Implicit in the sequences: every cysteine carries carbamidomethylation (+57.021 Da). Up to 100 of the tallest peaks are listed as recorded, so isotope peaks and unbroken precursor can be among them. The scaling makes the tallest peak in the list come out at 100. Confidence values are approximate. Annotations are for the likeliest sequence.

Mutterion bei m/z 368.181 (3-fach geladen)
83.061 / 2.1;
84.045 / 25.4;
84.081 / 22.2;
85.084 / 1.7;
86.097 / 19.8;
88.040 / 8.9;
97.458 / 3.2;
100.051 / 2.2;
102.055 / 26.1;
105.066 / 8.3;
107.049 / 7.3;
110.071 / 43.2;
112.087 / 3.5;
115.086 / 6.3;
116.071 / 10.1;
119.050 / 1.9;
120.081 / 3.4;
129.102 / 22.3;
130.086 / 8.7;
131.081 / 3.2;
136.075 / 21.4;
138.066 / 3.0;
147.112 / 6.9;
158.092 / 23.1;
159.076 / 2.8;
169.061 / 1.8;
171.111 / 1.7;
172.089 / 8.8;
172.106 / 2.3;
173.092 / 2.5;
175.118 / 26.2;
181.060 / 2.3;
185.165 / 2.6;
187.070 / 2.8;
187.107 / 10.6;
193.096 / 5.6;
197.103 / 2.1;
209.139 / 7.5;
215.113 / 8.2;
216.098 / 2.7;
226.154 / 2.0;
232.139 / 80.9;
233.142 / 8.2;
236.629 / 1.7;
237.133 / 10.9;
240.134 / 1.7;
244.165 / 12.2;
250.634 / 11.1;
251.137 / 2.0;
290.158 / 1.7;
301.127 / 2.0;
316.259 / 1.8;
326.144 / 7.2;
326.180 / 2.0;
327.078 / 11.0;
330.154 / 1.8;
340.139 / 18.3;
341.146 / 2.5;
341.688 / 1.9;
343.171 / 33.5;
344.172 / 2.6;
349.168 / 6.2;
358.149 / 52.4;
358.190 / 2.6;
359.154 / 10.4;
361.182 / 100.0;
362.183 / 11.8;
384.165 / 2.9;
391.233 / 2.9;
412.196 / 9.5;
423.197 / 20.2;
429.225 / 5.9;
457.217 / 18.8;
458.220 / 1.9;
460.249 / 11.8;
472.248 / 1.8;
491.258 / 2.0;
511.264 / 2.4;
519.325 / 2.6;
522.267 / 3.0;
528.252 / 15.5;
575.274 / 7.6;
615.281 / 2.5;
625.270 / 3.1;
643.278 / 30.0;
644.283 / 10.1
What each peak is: 175.12 (y1 +R) | 232.14 (y2 +G) | 361.18 (y3 +E) | 460.25 (y4 +V) | 575.27 (y5 +D) | 358.15 (b3 +GYH) | 457.22 (b4 +V) | 528.25 (b5 +A) | 643.28 (b6 +D) | 158.09 (y1-17) | 215.11 (y2-17) | 343.17 (y3-18) | 172.09 (y3-18(2+)) | 340.14 (b3-18) | 625.27 (b6-18) | 193.10 (a2) | 330.15 (a3) | 429.23 (a4) | 615.28 (a6) | 159.08 (internal AD-28) | 171.11 (internal VA) | 187.07 (internal AD) | 209.14 (internal HV-28) | 237.13 (internal HV) | 301.13 (internal YH) | 423.20 (internal HVAD) | 84.05 (imm(E-18)) | 88.04 (imm(D)) | 102.06 (imm(E)) | 110.07 (imm(H)) | 112.09 (imm(R-17)) | 136.08 (imm(Y)) | 233.14 (y2 isotope) | 341.15 (b3-18 isotope) | 344.17 (y3-18 isotope) | 359.15 (b3 isotope) | 362.18 (y3 isotope) | 458.22 (b4 isotope) | 644.28 (b6 isotope)
Best hit: GYHVADVEGR
Confidence in the match: 99%
Other possibilities: -
Modifications: none
Elemental formula: C47H71N15O16
Calculated mass: 1101.5203 Da
Matched intensity: 73%
Taxon: Aedes aegypti
Neutral mass: 1101.521 Da

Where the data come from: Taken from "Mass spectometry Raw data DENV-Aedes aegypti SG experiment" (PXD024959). Species in the dataset: Aedes aegypti and Dengue virus. The digestion used trypsin.